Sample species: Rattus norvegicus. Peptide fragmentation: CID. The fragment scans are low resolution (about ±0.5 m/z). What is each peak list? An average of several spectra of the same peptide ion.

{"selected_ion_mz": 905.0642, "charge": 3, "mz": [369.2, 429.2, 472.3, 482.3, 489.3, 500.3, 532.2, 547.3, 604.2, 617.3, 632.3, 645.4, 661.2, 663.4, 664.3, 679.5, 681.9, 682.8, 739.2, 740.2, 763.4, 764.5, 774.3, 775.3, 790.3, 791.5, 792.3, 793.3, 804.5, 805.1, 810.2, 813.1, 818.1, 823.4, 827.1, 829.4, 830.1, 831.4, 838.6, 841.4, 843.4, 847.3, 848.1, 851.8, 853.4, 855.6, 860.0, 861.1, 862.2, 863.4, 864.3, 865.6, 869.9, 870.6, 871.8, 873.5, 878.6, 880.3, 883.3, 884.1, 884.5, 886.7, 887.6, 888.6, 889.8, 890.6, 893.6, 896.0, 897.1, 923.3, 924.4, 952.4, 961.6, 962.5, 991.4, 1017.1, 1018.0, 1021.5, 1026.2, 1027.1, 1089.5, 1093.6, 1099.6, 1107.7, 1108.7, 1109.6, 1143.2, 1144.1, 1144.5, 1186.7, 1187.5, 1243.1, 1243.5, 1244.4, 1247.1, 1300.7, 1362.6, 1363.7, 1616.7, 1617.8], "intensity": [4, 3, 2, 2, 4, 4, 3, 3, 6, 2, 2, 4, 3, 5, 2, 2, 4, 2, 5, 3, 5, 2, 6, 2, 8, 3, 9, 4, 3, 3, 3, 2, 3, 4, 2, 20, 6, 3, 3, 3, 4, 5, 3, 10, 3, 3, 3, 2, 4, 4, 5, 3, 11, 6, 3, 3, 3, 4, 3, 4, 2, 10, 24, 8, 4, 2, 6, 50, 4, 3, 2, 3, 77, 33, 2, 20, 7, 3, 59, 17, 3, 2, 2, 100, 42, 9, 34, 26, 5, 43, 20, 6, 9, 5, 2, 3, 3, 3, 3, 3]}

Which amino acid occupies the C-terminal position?
That is arginine (R).

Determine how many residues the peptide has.
Peptide length = 23 residues.

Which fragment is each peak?
429.2: b4
482.3: b5-H2O
500.3: b5
547.3: y4
663.4: b6
664.3: b6 isotope
681.9: y11++
763.4: y6
764.5: y6 isotope
792.3: b7
793.3: b7 isotope
829.4: y21+++
896.0: y15++
923.3: b8
961.6: y16++
991.4: y8
1017.1: y17-H2O++
1026.2: y17++
1089.5: b10-H2O
1107.7: y18++
1143.2: y19++
1186.7: y20++
1243.5: y21++
1300.7: y22++
1362.6: y11

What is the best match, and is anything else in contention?
LDLSAYEMPSEDENQEVSEEKDR
Match confidence: 99%

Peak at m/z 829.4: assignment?
The ion observed at m/z 829.4 is y21+++. It represents the last 21 residues (LSAYEMPSEDENQEVSEEKDR), charge 3+.

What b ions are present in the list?
b4, b5, b6, b7 and b8.

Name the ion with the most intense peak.
That peak, m/z 1107.7, is y18++: the last 18 residues (YEMPSEDENQEVSEEKDR), charge 2+.